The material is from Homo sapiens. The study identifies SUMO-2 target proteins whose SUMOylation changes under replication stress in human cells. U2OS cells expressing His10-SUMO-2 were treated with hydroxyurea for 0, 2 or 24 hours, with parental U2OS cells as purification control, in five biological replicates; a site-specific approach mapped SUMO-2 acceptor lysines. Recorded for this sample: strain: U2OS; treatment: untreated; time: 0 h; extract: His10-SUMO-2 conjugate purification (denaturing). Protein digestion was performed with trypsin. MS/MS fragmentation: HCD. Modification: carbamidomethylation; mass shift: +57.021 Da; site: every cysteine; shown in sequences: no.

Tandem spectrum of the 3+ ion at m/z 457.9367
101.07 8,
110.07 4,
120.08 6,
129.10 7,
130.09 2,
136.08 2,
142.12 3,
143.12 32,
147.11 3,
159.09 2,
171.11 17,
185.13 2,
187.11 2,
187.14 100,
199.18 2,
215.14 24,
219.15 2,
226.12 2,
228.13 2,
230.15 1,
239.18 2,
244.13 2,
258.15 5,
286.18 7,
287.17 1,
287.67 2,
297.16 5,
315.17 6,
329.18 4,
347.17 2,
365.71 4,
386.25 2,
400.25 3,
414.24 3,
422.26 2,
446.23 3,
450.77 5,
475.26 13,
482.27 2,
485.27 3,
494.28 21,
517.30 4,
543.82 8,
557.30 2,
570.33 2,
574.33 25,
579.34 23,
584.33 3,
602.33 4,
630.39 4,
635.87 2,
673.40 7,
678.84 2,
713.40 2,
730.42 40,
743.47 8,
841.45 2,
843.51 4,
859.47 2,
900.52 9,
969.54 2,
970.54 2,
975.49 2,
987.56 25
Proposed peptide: TLAVSGLGVVGRDK
Conf.: 0.99
Mods: none
Chemical formula: C59H106N18O19
Theoretical neutral mass: 1370.7882 Da
Precursor error: +0.1 ppm
Intensity explained: 81%
Protein: DNA topoisomerase 2-alpha (TOP2A, P11388)
Organism: Homo sapiens
Interpreted peaks:
187.14 a2
730.42 y7
143.12 int(AV-28)
574.33 y5
987.56 y10
215.14 b2
579.34 y12^2+
494.28 y10^2+
171.11 int(AV)
475.26 y4
900.52 y9
543.82 y11^2+
129.10 y1-18
286.18 b3
673.40 y6
315.17 int(AVSG)
258.15 int(AVS)
450.77 y9^2+
843.51 y8
365.71 y7^2+
485.27 y10-18^2+
147.11 y1
185.13 int(LA)
422.26 y8^2+
228.13 int(GLG)
244.13 y2-18
635.87 y13^2+
130.09 y1-17
713.40 y7-17
970.54 y10-17
287.67 y5^2+
570.33 y12-18^2+
969.54 y10-18